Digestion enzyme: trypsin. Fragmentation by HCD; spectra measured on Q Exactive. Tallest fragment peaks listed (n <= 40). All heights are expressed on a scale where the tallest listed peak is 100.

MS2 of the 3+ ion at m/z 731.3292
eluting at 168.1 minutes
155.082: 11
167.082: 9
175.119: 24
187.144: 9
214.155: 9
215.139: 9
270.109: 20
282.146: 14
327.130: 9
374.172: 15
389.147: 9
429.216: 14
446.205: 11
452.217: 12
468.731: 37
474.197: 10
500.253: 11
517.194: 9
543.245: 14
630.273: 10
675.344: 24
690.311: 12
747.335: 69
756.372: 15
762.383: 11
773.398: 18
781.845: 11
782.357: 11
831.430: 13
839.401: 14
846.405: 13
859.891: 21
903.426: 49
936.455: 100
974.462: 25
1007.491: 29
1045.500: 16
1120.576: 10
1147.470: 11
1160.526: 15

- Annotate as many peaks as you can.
  175.119 -> y1 +R; 543.245 -> y4 +C[Carbamidomethyl]HA; 690.311 -> y5 +F; 747.335 -> y6 +G; 374.172 -> y6^2+; 846.405 -> y7 +V; 903.426 -> y8 +G; 452.217 -> y8^2+; 974.462 -> y9 +A; 1045.500 -> y10 +A; 1160.526 -> y11 +D; 781.845 -> y14^2+ +EC[Carbamidomethyl]L; 859.891 -> y16^2+ +GV; 155.082 -> b2 +GP; 270.109 -> b3 +D; 327.130 -> b4 +G; 474.197 -> b5 +F; 1147.470 -> b11; 446.205 -> a5; 389.147 -> internal-VEC[Carbamidomethyl]

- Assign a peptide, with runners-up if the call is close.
  GPDGFGVEC[Carbamidomethyl]LDAAGVGFC[Carbamidomethyl]HAR
Confidence: secure

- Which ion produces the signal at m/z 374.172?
  The m/z 374.172 peak is y6^2+, meaning the last 6 residues (GFCHAR), charge 2+.

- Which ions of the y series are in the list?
  y1, y4, y5, y6, y7, y8, y9, y10, y11, y14 and y16.

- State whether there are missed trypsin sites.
  It has none.

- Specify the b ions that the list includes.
  b2, b3, b4, b5 and b11.